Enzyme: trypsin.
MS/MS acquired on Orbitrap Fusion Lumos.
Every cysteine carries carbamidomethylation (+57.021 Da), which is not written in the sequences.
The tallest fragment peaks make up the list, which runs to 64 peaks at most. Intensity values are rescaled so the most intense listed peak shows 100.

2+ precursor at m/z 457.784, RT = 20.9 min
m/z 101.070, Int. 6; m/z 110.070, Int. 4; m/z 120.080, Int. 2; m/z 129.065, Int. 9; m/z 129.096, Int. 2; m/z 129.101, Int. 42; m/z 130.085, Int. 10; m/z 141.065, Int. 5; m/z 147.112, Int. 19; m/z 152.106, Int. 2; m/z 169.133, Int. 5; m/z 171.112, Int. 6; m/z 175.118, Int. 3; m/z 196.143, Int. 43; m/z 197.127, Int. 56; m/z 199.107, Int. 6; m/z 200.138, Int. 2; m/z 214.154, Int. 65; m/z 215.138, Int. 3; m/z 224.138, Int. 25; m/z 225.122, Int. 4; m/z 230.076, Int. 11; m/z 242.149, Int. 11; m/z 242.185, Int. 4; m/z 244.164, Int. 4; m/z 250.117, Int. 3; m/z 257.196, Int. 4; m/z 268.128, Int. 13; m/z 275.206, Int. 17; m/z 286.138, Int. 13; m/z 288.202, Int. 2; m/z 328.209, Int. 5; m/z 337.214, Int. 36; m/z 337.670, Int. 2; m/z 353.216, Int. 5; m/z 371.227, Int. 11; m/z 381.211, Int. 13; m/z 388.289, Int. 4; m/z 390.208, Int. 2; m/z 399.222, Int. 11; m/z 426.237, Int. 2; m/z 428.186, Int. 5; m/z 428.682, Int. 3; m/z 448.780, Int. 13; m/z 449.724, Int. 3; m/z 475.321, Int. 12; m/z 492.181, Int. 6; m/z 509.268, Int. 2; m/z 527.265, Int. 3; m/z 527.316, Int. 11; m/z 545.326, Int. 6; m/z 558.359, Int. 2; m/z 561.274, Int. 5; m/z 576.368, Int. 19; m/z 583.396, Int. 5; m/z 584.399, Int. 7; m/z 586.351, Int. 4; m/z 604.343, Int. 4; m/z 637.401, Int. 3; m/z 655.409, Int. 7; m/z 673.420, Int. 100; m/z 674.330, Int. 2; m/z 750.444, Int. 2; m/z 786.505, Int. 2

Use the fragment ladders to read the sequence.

Neutral mass 913.553 Da (precursor m/z 457.784, 2+).

Series: y; read from: C-terminus; start: water plus a proton (19.018):
y1 147.112: +128.094 = K
y2 275.206: +128.094 = K
y3 388.289: +113.083 = L/I
y4 475.321: +87.032 = S
y5 576.368: +101.047 = T
y6 673.420: +97.052 = P
y7 786.505: +113.085 = L/I
From the final y ion to the whole peptide (MH+): 128.06 = Q

The matched sequence, QLPTSIKK, has a theoretical mass of 913.560 Da. Note that the steps do not separate L from I.

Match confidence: 99%
Ion assignments: 673.420 y6; 214.154 a2; 129.101 y1-H2O; 337.214 y6 2+; 224.138 b2-H2O; 147.112 y1; 576.368 y5; 275.206 y2; 286.138 int. PTS; 448.780 prec-H2O 2+; 268.128 int. PTS-H2O; 475.321 y4; 242.149 b2; 527.316 int. PTSIK; 399.222 int. LPTS; 130.085 y1-NH3; 655.409 y6-H2O; 199.107 int. PT; 101.070 a1; 171.112 int. PT-CO; 328.209 y6-H2O 2+; 225.122 b2-NH3; 242.185 int. IK; 388.289 y3; 257.196 y2-H2O; 558.359 y5-H2O; 786.505 y7; 509.268 b5-H2O; 750.444 b7-H2O